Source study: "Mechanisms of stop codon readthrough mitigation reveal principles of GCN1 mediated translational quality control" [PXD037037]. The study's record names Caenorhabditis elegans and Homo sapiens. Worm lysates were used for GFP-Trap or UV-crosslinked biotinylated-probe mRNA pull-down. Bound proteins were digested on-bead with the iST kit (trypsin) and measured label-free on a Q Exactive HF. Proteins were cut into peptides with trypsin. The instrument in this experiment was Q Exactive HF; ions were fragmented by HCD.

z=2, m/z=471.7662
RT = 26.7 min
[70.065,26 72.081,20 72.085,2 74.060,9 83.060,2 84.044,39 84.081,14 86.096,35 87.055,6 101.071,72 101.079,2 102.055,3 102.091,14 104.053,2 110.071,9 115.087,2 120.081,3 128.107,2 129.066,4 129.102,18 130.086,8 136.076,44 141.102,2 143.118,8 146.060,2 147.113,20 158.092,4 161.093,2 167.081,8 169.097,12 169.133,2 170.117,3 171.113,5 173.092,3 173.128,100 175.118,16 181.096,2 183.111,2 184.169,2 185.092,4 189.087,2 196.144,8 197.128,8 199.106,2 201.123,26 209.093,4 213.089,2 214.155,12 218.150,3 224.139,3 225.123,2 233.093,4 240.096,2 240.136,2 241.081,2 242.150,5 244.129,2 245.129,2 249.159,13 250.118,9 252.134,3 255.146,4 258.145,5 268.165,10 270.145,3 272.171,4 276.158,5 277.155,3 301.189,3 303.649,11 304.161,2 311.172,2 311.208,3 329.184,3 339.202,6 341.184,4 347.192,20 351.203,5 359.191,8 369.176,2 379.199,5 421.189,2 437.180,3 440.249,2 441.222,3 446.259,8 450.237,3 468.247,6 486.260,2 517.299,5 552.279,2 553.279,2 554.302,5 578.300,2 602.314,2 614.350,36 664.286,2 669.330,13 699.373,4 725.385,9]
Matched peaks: 173.128 is a2, 101.071 is imm Q, 84.044 is imm E-H2O, 614.350 is y6, 86.096 is imm L/I, 70.065 is imm P, 201.123 is b2, 147.113 is y1, 72.081 is imm V, 347.192 is y3, 129.102 is y1-H2O, 84.081 is imm K-NH3, 268.165 is internal PAV, 725.385 is y7-NH3, 446.259 is y4, 130.086 is y1-NH3, 339.202 is internal LQP, 468.247 is internal PAVAE, 517.299 is y5, 242.150 is internal AVA, 276.158 is y2, 258.145 is y2-H2O, 102.055 is imm E, 301.189 is a3, 329.184 is b3, 183.111 is b2-H2O, 311.172 is b3-H2O
Candidate: SLQPAVAEK
Est. probability: 99%
Protein's organism: Homo sapiens